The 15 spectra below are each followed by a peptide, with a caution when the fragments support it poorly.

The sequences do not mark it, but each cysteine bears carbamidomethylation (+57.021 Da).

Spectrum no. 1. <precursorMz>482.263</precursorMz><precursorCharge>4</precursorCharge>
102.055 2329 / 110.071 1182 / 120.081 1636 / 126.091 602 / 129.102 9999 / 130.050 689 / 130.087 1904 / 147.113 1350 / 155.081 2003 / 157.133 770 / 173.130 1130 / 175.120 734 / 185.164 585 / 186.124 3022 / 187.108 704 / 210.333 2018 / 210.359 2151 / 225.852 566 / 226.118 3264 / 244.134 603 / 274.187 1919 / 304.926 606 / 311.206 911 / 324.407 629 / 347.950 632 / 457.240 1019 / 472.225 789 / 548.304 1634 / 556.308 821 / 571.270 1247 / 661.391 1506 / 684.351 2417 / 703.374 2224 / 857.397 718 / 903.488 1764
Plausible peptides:
* VGGKDVEPGAITVGKDEVR	high
Explained peaks: {"Imm-E": 102.055, "a2": 129.102, "y1": 175.120, "a3": 186.124, "int(PGA)": 226.118, "y2": 274.187, "b5": 457.240, "b6": 556.308, "y6": 703.374, "y8": 903.488}

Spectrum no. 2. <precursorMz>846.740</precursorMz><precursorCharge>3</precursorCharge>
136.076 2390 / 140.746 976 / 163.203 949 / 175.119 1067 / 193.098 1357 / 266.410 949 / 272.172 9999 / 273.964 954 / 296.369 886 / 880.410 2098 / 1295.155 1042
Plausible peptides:
* GYGTGGSM(ox)HIVINNQIGFTTSDPR	low
Explained peaks: {"Imm-Y": 136.076, "y1": 175.119, "a2": 193.098, "y2": 272.172, "y8": 880.410}

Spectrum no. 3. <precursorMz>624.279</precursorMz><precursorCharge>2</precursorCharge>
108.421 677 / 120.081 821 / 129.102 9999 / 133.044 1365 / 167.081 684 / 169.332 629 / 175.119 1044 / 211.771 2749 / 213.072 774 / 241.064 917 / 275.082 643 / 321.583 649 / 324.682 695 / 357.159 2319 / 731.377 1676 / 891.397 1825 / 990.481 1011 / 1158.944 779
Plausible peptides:
* CPVCGGAELER	high
Explained peaks: {"a1": 133.044, "y1": 175.119, "int(CGG)": 275.082, "b3": 357.159, "y7": 731.377, "y8": 891.397}

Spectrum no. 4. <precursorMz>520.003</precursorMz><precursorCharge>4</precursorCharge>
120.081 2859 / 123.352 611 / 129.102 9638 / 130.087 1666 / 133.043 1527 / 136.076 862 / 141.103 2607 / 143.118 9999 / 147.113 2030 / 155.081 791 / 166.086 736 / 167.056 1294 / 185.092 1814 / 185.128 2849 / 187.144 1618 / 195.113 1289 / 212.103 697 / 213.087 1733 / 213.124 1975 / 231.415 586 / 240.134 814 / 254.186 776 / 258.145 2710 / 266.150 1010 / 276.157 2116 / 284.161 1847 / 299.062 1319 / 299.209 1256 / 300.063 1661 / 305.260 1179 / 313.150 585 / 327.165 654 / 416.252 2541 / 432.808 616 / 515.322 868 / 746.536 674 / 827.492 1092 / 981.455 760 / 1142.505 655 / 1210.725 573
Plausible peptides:
* KTGQGEGGQGSQGGQGTSKAEK	low
Explained peaks: {"y1-H2O": 129.102, "y1-NH3": 130.087, "y1": 147.113, "b2-NH3": 213.124, "y2-H2O": 258.145, "y2": 276.157}

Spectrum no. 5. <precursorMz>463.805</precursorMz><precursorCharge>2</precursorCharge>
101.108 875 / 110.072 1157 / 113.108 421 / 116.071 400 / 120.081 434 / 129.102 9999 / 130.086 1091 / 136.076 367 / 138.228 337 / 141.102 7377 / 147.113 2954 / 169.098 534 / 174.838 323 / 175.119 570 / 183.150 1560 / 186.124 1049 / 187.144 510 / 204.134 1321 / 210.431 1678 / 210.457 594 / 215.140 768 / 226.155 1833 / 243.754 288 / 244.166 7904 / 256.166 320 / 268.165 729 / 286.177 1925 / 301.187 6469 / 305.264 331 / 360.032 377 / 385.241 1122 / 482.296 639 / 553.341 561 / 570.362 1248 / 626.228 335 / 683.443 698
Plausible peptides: no confident match

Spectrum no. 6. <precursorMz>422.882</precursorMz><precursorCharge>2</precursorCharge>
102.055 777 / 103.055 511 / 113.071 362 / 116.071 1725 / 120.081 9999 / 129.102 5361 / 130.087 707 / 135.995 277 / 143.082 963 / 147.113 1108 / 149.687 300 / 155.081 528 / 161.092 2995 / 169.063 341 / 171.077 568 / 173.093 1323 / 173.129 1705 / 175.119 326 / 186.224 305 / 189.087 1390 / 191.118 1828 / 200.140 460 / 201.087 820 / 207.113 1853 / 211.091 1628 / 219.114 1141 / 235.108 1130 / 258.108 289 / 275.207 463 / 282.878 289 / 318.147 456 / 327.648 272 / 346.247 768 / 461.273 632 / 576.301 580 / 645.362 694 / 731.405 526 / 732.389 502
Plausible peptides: no confident match

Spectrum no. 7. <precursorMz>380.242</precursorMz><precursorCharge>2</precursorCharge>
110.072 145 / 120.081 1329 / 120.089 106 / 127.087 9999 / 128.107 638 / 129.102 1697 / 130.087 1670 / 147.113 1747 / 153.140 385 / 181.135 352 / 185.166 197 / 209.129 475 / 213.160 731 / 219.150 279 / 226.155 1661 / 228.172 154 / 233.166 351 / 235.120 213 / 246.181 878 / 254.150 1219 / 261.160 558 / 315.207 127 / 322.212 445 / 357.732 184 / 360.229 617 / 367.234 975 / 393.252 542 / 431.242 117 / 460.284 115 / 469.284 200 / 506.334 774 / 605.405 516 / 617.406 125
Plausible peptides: no peptide assigned

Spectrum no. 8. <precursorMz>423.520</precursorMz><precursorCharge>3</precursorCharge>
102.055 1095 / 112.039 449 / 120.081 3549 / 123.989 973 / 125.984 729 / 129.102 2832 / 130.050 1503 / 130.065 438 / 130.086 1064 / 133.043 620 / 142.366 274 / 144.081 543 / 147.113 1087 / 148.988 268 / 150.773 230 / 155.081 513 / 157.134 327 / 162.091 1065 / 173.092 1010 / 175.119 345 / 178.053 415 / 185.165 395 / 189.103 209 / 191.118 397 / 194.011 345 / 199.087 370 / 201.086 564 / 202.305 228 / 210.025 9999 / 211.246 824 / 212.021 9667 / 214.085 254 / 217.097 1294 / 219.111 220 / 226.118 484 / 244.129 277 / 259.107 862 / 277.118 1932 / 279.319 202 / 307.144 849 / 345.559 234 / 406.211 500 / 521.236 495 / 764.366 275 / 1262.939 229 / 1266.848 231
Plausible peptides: unknown

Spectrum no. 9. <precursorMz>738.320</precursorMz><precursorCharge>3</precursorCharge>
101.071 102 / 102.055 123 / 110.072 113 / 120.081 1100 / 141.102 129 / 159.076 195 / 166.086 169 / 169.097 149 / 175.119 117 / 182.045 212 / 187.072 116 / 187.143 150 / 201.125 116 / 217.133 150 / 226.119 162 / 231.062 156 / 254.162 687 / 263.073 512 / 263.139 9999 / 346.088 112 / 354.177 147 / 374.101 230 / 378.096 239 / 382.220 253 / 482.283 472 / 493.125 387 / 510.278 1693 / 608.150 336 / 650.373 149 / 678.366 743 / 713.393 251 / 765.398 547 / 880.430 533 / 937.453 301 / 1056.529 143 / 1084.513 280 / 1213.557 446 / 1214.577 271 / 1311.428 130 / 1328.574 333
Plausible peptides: no reliable match

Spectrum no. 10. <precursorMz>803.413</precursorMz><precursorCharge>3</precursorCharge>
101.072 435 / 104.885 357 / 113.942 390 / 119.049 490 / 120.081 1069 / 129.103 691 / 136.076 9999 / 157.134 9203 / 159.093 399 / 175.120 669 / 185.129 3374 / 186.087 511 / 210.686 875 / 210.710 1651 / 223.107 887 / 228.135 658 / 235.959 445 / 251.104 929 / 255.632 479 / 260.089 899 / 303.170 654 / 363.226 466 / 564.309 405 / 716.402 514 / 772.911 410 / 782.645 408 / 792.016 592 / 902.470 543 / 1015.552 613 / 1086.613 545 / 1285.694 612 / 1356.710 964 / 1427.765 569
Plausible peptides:
* AIYSGDLNFAAAQALADKLRDGQ	high
Explained peaks: {"Imm-Q": 101.072, "Imm-F": 120.081, "Imm-Y": 136.076, "a2": 157.134, "b2": 185.129, "y2-H2O": 186.087, "int(YS-CO)": 223.107, "int(LN)": 228.135, "int(YS)": 251.104, "int(SGD)": 260.089, "y6": 716.402, "y8": 902.470, "y9": 1015.552, "y12": 1285.694, "y13": 1356.710, "y14": 1427.765}

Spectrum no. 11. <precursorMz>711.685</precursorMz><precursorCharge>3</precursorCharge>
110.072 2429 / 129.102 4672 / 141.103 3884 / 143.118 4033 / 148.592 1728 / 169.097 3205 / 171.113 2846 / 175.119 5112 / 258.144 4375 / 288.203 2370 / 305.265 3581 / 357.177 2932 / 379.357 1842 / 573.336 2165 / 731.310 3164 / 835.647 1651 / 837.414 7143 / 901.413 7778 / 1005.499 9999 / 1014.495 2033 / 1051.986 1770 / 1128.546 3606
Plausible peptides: no confident match

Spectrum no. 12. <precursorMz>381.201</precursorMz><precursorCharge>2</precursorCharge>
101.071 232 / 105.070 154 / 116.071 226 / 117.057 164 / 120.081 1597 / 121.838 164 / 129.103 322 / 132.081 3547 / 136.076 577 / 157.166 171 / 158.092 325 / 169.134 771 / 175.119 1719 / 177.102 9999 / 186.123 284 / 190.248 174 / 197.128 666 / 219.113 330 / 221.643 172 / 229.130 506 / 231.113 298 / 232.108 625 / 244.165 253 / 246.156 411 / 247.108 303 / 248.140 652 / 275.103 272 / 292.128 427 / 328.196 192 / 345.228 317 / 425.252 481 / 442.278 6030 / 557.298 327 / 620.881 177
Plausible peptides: not identified

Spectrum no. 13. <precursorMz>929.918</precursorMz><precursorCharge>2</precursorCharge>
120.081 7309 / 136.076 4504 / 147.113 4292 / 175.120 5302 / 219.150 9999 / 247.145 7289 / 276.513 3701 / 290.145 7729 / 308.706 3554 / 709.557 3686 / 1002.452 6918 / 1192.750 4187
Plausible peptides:
* FVYNTTMPAVDASGDDR	high
Explained peaks: {"Imm-F": 120.081, "Imm-Y": 136.076, "y1": 175.120, "a2": 219.150, "b2": 247.145, "y2": 290.145, "y10": 1002.452}

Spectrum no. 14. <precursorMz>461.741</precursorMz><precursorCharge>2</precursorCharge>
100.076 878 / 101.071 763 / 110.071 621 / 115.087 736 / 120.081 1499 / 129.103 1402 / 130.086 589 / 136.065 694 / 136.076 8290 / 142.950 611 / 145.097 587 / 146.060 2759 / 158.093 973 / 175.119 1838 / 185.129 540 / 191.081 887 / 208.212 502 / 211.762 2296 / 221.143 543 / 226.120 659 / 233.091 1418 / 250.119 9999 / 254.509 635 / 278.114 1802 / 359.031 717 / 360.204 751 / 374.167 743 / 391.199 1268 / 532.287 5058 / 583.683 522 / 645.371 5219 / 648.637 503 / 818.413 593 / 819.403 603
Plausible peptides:
* NYLATQGR	low
Explained peaks: {"Imm-Q": 101.071, "Imm-Y": 136.076, "y1-NH3": 158.093, "y1": 175.119, "int(LA)": 185.129, "a2": 250.119, "b2": 278.114, "y3": 360.204, "b3": 391.199, "y5": 532.287, "y6": 645.371}

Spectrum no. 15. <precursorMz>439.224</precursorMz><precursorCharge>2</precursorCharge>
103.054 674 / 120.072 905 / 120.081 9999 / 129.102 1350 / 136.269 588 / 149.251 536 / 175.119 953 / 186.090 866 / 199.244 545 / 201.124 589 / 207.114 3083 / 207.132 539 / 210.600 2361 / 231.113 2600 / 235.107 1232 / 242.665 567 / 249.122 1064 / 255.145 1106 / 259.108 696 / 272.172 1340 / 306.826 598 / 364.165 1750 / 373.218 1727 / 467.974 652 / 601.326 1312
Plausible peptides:
* EFDITPR	moderate
Explained peaks: {"Imm-F": 120.081, "y1": 175.119, "a2": 249.122, "y2-NH3": 255.145, "b2-H2O": 259.108, "y2": 272.172, "y3": 373.218, "y5": 601.326}

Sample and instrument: The sample analysed here came from Cupriavidus necator H16. The digesting enzyme was trypsin. Mass spectrometer used: Q Exactive HF. Fragment peaks have been charge-reduced to 1+ wherever their charge could be determined.